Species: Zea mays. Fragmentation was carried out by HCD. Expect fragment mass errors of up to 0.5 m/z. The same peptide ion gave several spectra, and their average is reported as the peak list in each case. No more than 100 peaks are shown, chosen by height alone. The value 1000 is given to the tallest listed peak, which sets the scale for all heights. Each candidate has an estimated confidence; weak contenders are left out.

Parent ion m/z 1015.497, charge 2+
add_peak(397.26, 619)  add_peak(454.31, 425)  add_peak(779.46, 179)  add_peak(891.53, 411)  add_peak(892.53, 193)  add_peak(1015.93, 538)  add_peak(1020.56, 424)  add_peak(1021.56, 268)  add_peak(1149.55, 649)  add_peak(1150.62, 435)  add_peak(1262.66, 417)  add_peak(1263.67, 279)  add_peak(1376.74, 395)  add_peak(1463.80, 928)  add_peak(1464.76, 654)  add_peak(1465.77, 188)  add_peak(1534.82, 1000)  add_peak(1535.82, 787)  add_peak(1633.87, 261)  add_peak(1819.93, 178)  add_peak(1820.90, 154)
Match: LPADVASNLEELYYNYR - very high
Modifications: none; Molecular formula: C92H136N22O30; Calculated monoisotopic mass: 2028.9793 Da; Intensity explained: 86%; Cleavages seen: 9 of 16; Order not shown by the fragments: L1-P2, A3-D4, L12-R17
Annotated peaks:
397.26 b4
891.53 y6
892.53 y6+i
1020.56 y7
1021.56 y7+i
1149.55 y8
1150.62 y8+i
1262.66 y9
1263.67 y9+i
1376.74 y10
1463.80 y11
1464.76 y11+i
1534.82 y12
1535.82 y12+i
1633.87 y13
1819.93 y15
1820.90 y15+i